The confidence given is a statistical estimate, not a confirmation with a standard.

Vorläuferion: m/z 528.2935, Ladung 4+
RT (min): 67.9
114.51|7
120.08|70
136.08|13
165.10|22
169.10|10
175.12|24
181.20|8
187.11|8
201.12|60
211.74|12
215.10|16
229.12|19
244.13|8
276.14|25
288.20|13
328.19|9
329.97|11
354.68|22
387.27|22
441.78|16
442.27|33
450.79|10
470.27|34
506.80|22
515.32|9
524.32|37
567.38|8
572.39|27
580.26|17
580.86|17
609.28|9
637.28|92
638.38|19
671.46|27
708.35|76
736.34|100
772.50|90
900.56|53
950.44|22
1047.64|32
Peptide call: MRYEGVVDIFQTVK(+57.02)VLR [90%]
Modified residues: carbamidomethylation on K14; Monoisotopic mass: 2109.1405 Da; Precursor error: +2.1 ppm; Matched intensity: 85%; Measured neutral mass: 2109.145 Da
What each peak is:
120.08  Imm-F
136.08  Imm-Y
175.12  y1
187.11  internal VD-CO
201.12  internal TV
215.10  internal VD
229.12  internal DI
276.14  internal FQ
288.20  y2
328.19  internal VDI
387.27  y3
441.78  y7-H2O^2
442.27  y7-NH3^2
450.79  y7^2
515.32  y8-H2O^2
524.32  y8^2
572.39  y4
580.26  b4
580.86  y9^2
609.28  a5
637.28  b5
638.38  y10^2
671.46  y5
708.35  a6
736.34  b6
772.50  y6
900.56  y7
950.44  b8
1047.64  y8

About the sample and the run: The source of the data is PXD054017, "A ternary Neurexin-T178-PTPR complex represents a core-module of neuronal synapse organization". The study covers Mus musculus and Rattus norvegicus. Digested with trypsin.